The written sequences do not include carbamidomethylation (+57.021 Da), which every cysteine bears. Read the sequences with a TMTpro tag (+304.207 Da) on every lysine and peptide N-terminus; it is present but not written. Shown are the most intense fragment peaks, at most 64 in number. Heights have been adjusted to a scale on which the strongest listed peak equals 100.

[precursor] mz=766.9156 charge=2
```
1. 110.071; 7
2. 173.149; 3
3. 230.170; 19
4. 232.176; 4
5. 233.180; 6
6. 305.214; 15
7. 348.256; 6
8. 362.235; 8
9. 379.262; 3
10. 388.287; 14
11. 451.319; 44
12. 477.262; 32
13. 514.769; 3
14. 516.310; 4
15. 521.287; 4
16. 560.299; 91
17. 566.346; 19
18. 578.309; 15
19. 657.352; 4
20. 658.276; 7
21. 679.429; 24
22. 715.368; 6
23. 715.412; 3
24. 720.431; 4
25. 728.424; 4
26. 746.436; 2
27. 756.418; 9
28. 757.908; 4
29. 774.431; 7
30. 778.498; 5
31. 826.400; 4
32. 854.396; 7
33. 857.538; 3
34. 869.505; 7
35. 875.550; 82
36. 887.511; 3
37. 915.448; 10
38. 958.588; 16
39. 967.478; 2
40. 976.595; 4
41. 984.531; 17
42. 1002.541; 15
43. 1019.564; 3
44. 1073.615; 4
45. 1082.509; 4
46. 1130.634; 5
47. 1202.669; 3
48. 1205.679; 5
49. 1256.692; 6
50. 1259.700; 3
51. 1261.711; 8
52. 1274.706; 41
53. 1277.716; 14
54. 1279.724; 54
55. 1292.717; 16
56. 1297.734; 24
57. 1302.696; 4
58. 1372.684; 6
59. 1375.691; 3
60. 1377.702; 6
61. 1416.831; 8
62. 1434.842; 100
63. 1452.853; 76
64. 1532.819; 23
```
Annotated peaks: 451.319 y1, 566.346 y2, 679.429 y3, 778.498 y4, 875.550 y5, 362.235 b1, 477.262 b2, 658.276 b3, 854.396 b5, 967.478 b6, 1082.509 b7, 857.538 y5-H2O, 958.588 y6-H3PO4, 1073.615 y7-H3PO4, 560.299 b3-H3PO4, 657.352 b4-H3PO4, 756.418 b5-H3PO4, 869.505 b6-H3PO4, 984.531 b7-H3PO4, 826.400 a5, 757.908 precursor-H2O^2+, 1532.819 precursor, 305.214 whole tag
Proposed peptides:
  GDT[Phospho]PVLDK (confidence 99%)
Mods: phosphorylation on T3; Error: +1.5 ppm; Intensity explained: 45%; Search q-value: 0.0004; Order taken from the database: none

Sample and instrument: In terms of species, the sample is from Rattus norvegicus. Conditions of this sample: material: hippocampus; time: aged (70 weeks old at start); extract: phosphopeptide enrichment; tmt mix: ethanol gavage and water gavage rats; fraction: 4. Protease used: trypsin. Analysis was carried out on Q Exactive HF.